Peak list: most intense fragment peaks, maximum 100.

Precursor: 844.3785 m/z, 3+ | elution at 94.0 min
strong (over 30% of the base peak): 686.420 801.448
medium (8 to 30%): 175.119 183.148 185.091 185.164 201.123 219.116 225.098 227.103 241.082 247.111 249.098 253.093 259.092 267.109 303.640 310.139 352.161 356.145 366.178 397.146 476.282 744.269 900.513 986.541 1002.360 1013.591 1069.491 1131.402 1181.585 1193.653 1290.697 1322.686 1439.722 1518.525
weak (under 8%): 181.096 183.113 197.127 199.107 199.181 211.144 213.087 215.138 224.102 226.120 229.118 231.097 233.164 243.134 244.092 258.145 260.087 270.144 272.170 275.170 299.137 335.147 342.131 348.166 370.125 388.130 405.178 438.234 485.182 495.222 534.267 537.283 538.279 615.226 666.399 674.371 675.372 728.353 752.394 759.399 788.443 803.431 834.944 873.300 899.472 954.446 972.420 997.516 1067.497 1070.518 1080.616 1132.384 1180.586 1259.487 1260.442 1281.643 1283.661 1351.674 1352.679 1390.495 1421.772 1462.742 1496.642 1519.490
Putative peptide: SGDPEEEEEEEEELVDPLTTVR
Probability: 0.99
Mods: none; Molecular formula: C104H163N25O48; Matched intensity: 31%; Backbone bonds with an ion: 13 of 21; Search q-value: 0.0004; Neutral mass: 2530.114 Da; Peptide ends: one end was not made by the enzyme; Residues whose order the peaks leave open: S1-D3, P4-E6, P17-L18, T19-V21
Fragment annotation:
175.12 y1
260.09 b3
342.13 int. DPE
356.15 int. PEE
476.28 y4
615.23 b6
686.42 y6
744.27 b7
801.45 y7
873.30 b8
900.51 y8
1002.36 b9
1013.59 y9
1131.40 b10
1260.44 b11
1518.53 b13

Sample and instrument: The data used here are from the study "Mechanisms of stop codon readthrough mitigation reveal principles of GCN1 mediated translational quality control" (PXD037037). Organisms in this study: Caenorhabditis elegans and Homo sapiens. Protease: trypsin. Instrument: Q Exactive HF; fragmentation: HCD.